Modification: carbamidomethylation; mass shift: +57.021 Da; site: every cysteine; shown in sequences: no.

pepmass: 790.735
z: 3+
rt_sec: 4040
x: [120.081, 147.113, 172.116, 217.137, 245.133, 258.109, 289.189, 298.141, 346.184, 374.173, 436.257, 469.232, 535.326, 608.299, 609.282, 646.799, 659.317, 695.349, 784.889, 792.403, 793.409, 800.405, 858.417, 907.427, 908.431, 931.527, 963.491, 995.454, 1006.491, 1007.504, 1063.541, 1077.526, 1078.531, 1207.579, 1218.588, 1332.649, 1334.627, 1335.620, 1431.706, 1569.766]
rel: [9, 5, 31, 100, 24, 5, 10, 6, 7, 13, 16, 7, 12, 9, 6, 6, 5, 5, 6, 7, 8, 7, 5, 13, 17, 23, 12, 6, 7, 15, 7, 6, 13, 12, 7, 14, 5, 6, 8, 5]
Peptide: MIEAPIFHVNGDDPEAVVFAAK (99%)
Molecular formula: C108H164N26O32S
Calculated mass: 2369.1726 Da
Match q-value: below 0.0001
Protein: 2-oxoglutarate dehydrogenase E1 component (sucA, Q57AX5)
Taxon: Brucella abortus
Order not fixed by the main ion series: M1-I2, P5-I6, G11-D13, P14-V17
Fragment annotation: 120.081 -> imm F, 147.113 -> y1, 217.137 -> a2, 245.133 -> b2, 289.189 -> y3, 298.141 -> internal EAP, 346.184 -> a3, 374.173 -> b3, 436.257 -> y4, 535.326 -> y5, 784.889 -> y15^2+, 858.417 -> y16^2+, 931.527 -> y9, 963.491 -> y18^2+, 1063.541 -> y20^2+, 1218.588 -> y12, 1332.649 -> y13, 1431.706 -> y14

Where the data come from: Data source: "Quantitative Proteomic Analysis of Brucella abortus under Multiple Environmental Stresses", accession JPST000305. Material from Brucella abortus was analysed. Conditions of this sample: strain: 104-M; material: cells. Proteins were proteolysed with trypsin. Instrument used: Q Exactive.